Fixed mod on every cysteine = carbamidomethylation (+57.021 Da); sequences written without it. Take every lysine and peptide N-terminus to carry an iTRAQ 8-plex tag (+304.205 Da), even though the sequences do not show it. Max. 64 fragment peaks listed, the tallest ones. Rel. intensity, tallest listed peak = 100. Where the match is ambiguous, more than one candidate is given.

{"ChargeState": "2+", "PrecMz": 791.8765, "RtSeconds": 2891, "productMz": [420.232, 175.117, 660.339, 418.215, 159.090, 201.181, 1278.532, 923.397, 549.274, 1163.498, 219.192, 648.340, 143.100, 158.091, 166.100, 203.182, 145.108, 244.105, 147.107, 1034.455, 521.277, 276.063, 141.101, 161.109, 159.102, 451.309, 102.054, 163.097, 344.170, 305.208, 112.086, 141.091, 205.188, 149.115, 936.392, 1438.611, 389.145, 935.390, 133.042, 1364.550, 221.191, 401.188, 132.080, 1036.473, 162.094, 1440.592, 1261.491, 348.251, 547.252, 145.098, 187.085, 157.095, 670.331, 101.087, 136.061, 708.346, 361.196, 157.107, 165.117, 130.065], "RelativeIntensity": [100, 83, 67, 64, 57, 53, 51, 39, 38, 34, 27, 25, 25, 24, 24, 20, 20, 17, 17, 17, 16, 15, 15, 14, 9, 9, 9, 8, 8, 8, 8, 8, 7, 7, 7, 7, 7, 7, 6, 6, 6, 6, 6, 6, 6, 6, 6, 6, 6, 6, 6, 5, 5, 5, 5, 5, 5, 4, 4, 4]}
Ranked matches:
- DEVCDIEGWR | 99%
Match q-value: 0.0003
Peaks accounted for:
Imm-E	102.054
Imm-R-NH3	112.086
Imm-C(cam)	133.042
y1-H2O	157.107
y1-NH3	158.091
Imm-W	159.090
y1	175.117
GW internal	244.105
CD internal	276.063
whole tag	305.208
y2-NH3	344.170
y2	361.196
EVC internal	389.145
y3-NH3	401.188
y3	418.215
b1	420.232
a2	521.277
y4	547.252
b2	549.274
b3	648.340
y5	660.339
b5	923.397
y7	935.390
y7 M+1	936.392
y8	1034.455
b6	1036.473
y9	1163.498

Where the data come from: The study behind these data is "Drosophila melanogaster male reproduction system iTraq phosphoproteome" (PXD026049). Organism of origin: Drosophila melanogaster. Cleavage enzyme: trypsin. The instrument in this experiment was Q Exactive HF; ions were fragmented by HCD.